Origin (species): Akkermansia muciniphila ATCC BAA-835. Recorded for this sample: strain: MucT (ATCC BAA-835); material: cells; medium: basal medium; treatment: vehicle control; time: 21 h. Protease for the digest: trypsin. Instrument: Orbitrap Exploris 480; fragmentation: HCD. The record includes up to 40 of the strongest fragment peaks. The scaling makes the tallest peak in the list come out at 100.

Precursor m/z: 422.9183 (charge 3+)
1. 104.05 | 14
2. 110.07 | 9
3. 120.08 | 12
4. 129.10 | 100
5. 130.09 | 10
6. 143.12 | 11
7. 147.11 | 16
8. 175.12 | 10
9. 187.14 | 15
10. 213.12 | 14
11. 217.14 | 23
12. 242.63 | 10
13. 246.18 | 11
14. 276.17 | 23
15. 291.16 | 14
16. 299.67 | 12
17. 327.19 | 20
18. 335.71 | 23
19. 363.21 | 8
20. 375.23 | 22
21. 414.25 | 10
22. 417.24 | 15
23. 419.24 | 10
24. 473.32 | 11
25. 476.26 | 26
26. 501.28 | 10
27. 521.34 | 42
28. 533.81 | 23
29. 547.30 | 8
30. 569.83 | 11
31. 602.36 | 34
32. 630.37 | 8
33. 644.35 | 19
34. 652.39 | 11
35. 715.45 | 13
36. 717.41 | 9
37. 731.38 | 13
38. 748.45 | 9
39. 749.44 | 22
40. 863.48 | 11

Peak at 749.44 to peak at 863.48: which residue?
That is a gap of 114.04, so it matches asparagine (N) (residue mass 114.04).

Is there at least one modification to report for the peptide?
No, none.

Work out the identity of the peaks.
{"y(1)": 147.11, "y(2)": 246.18, "y(4)": 521.34, "y(5)": 652.39, "y(6)": 749.44, "y(7)": 863.48, "y(9)²⁺": 569.83, "b(2)": 276.17, "y(1)-H2O": 129.10, "y(1)-NH3": 130.09, "b(4)-NH3": 501.28, "b(5)-NH3²⁺": 299.67, "precursor-NH3³⁺": 417.24, "imm. M": 104.05, "imm. F": 120.08}

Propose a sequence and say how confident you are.
KFKNPMFKVK
Probability correct: 0.99
Another precursor seems to contribute: DNATHSPAGPFR [z=3] - y(1) 175.12, y(3) 419.24, y(4) 476.26, y(5) 547.30, y(6) 644.35, y(7) 731.38